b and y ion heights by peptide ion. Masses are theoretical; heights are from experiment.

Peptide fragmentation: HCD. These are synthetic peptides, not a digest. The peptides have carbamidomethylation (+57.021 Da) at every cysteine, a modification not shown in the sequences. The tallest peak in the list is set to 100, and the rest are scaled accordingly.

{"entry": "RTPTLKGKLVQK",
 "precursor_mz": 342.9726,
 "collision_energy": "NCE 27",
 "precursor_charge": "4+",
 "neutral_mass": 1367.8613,
 "mz": [147.113, 258.156, 456.257, 374.240, 441.780, 672.440, 697.436, 336.724, 457.313, 487.324, 569.341, 275.171, 507.837],
 "intensity": [100, 50, 42, 25, 25, 25, 25, 17, 17, 17, 17, 8, 8],
 "ion": ["y1", "b2", "b4", "y3", "b8++", "y6", "b6", "y6++", "y8++", "y4", "b5", "y2", "y9++"]}

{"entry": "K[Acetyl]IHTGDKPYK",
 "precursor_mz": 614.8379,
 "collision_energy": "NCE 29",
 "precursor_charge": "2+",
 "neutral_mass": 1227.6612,
 "mz": [473.243, 945.479, 407.229, 535.324, 694.352, 421.256, 808.420, 822.447, 147.113, 1082.563, 284.197, 541.785, 707.372, 529.785, 522.303],
 "intensity": [100, 83, 65, 55, 55, 54, 45, 43, 38, 35, 30, 17, 16, 13, 11],
 "ion": ["y8++", "y8", "y3", "y4", "b6", "b3", "y7", "b7", "y1", "b9", "b2", "b9++", "y6", "y9++", "b4"]}

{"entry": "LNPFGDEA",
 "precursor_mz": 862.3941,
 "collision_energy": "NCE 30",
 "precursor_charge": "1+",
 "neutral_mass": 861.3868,
 "mz": [635.267, 228.134, 538.214, 325.187, 391.146, 219.098, 334.124, 472.255, 529.277],
 "intensity": [100, 25, 9, 5, 4, 3, 2, 2, 2],
 "ion": ["y6", "b2", "y5", "b3", "y4", "y2", "y3", "b4", "b5"]}

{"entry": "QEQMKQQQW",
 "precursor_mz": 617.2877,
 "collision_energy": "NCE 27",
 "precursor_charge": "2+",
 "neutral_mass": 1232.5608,
 "mz": [205.097, 717.368, 258.108, 848.408, 976.467, 333.156, 515.243, 901.420, 386.167, 451.213, 773.361, 1029.478, 517.208, 1105.510, 387.184, 589.273, 461.214, 645.302, 488.737, 424.708],
 "intensity": [100, 64, 63, 55, 55, 46, 43, 43, 30, 27, 27, 22, 19, 16, 13, 13, 10, 10, 9, 6],
 "ion": ["y1", "y5", "b2", "y6", "y7", "y2", "b8++", "b7", "b3", "b7++", "b6", "b8", "b4", "y8", "b6++", "y4", "y3", "b5", "y7++", "y6++"]}

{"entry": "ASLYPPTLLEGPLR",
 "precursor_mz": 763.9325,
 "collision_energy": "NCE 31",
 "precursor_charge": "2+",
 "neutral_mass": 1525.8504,
 "mz": [546.824, 1092.641, 995.588, 498.298, 272.160, 442.277, 684.404, 898.536, 1255.704, 571.320, 797.488, 435.224, 159.076, 175.119, 628.356],
 "intensity": [100, 86, 23, 10, 9, 9, 5, 5, 5, 4, 3, 2, 1, 1, 1],
 "ion": ["y10++", "y10", "y9", "y9++", "b3", "y4", "y6", "y8", "y11", "y5", "y7", "b4", "b2", "y1", "y11++"]}

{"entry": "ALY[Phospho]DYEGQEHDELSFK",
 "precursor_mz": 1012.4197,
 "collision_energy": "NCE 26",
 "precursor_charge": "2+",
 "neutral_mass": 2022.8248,
 "mz": [920.359, 1189.548, 543.185, 875.426, 1318.591, 381.213, 835.291, 706.248, 428.158, 623.340, 1596.681, 494.297, 741.331, 976.901, 1643.626, 738.367, 1481.654, 147.113, 294.181, 798.844, 1401.500, 1530.542, 1149.414, 185.128],
 "intensity": [100, 100, 72, 49, 49, 45, 41, 32, 29, 27, 26, 25, 25, 24, 22, 15, 15, 14, 14, 13, 12, 12, 10, 8],
 "ion": ["y14++", "y10", "b4", "y7", "y11", "y3", "b6", "b5", "b3", "y5", "y13", "y4", "y12++", "y15++", "b13", "y6", "y12", "y1", "y2", "y13++", "b11", "b12", "b9", "b2"]}

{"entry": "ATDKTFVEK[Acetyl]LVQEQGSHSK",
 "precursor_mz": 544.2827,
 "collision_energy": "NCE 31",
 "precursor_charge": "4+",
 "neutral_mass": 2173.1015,
 "mz": [772.358, 900.417, 664.330, 999.485, 515.257, 641.841, 147.113, 1112.569, 173.092, 500.246, 763.398, 556.788, 450.712, 643.316, 371.204, 892.441, 706.362, 234.145, 1062.547],
 "intensity": [100, 95, 84, 75, 71, 67, 60, 58, 50, 50, 46, 44, 26, 26, 25, 25, 23, 21, 18],
 "ion": ["y7", "y8", "b6", "y9", "y5", "y11++", "y1", "y10", "b2", "y9++", "b7", "y10++", "y8++", "y6", "y3", "b8", "y12++", "y2", "b9"]}

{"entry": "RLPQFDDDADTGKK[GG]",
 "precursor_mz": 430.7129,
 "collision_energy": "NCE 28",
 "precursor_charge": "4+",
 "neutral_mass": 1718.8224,
 "mz": [495.304, 270.192, 662.347, 547.320, 446.272, 733.384, 389.251, 261.156, 848.411, 963.438, 248.156, 184.126, 642.372, 367.245, 1078.465, 613.270, 757.399, 367.196, 424.709, 482.223, 331.677],
 "intensity": [100, 78, 40, 32, 20, 20, 14, 12, 10, 8, 7, 6, 6, 5, 4, 3, 3, 2, 2, 2, 1],
 "ion": ["b4", "b2", "y5", "y4", "y3", "y6", "y2", "y1", "y7", "y8", "b4++", "b3++", "b5", "b3", "y9", "y10++", "b6", "y6++", "y7++", "y8++", "y5++"]}

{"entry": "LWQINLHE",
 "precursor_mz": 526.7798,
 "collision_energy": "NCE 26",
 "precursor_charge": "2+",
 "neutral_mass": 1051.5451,
 "mz": [753.389, 300.171, 625.330, 470.238, 512.246, 939.468, 428.229, 285.119, 398.203, 377.198, 541.313, 655.356],
 "intensity": [100, 52, 41, 19, 19, 18, 17, 15, 5, 2, 2, 2],
 "ion": ["y6", "b2", "y5", "y7++", "y4", "y7", "b3", "y2", "y3", "y6++", "b4", "b5"]}

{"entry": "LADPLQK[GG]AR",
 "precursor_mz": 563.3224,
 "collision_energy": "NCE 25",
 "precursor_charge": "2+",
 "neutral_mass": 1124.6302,
 "mz": [413.748, 471.262, 826.489, 300.155, 941.516, 616.353, 185.128, 506.780, 488.294, 729.437, 246.156, 175.119, 1012.553, 510.292, 638.351, 880.489, 365.222, 397.208, 951.526],
 "intensity": [100, 68, 55, 30, 28, 20, 15, 15, 14, 9, 7, 6, 6, 4, 4, 3, 2, 2, 2],
 "ion": ["y6++", "y7++", "y6", "b3", "y7", "y4", "b2", "y8++", "y3", "y5", "y2", "y1", "y8", "b5", "b6", "b7", "y5++", "b4", "b8"]}

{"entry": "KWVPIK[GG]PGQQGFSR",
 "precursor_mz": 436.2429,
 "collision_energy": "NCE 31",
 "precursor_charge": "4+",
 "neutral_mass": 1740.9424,
 "mz": [438.720, 414.250, 779.379, 466.241, 594.299, 559.789, 511.303, 876.432, 624.387, 262.151, 175.119, 409.219, 722.358, 315.182, 426.244, 433.766, 158.094, 494.273],
 "intensity": [100, 61, 48, 47, 25, 22, 20, 19, 15, 14, 11, 10, 10, 3, 3, 3, 2, 2],
 "ion": ["y8++", "b3", "y7", "y4", "y5", "y9++", "b4", "y8", "b5", "y2", "y1", "y3", "y6", "b2", "b10+++", "b6++", "b2++", "b12+++"]}

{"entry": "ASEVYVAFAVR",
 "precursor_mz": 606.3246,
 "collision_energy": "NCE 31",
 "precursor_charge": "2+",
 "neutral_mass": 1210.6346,
 "mz": [825.462, 662.398, 563.330, 288.119, 924.530, 492.293, 175.119, 387.187, 159.076, 1053.573, 345.224, 550.251, 274.187, 649.319, 1140.605],
 "intensity": [100, 56, 53, 31, 27, 20, 14, 14, 12, 8, 7, 6, 5, 2, 1],
 "ion": ["y7", "y6", "y5", "b3", "y8", "y4", "y1", "b4", "b2", "y9", "y3", "b5", "y2", "b6", "y10"]}